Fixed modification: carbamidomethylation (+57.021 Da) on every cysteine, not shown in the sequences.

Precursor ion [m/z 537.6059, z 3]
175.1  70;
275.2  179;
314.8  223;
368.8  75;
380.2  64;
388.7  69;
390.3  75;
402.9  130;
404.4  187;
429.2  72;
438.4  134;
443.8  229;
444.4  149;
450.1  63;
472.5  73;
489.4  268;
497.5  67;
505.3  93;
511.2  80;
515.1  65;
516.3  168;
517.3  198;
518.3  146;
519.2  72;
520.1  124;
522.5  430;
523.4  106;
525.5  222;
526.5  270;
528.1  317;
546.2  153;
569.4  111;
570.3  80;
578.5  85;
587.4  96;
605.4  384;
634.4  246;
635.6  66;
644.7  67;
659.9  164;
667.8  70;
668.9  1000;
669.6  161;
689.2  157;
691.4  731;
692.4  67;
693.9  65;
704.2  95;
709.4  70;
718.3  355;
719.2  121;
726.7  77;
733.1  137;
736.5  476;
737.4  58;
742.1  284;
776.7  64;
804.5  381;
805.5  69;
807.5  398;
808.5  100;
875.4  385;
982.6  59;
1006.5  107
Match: RSGGFEGLAMSKDGAK
Est. probability: 99%
Competing matches: none
Mass error: +4.7 ppm
Explained intensity: 49%
Backbone bonds with an ion: 9 of 15
Measured neutral mass: 1609.796 Da
Residues the ladder does not order: R1-F5, S11-K12, G14-A15
Peak identities: {"y3": 275.2, "y4": 390.3, "y6": 605.4, "y7": 736.5, "y7++": 368.8, "y8": 807.5, "y8++": 404.4, "y10++": 489.4, "b5": 505.3, "b6": 634.4, "b7": 691.4, "b8": 804.5, "b8++": 402.9, "b9++": 438.4, "b10": 1006.5, "b13++": 668.9, "b15++": 733.1, "y6-H2O": 587.4, "b13-H2O++": 659.9, "b6 M+1": 635.6, "b7 M+1": 692.4, "y7 M+1": 737.4, "b8 M+1": 805.5, "y8 M+1": 808.5}

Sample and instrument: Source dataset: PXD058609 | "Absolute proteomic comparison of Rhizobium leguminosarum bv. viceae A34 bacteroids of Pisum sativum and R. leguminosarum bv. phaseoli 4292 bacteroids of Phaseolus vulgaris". The sample was digested using trypsin. Fragmentation by CID; spectra measured on LTQ Orbitrap. Low-resolution MS/MS; allow 0.5 m/z on fragment masses.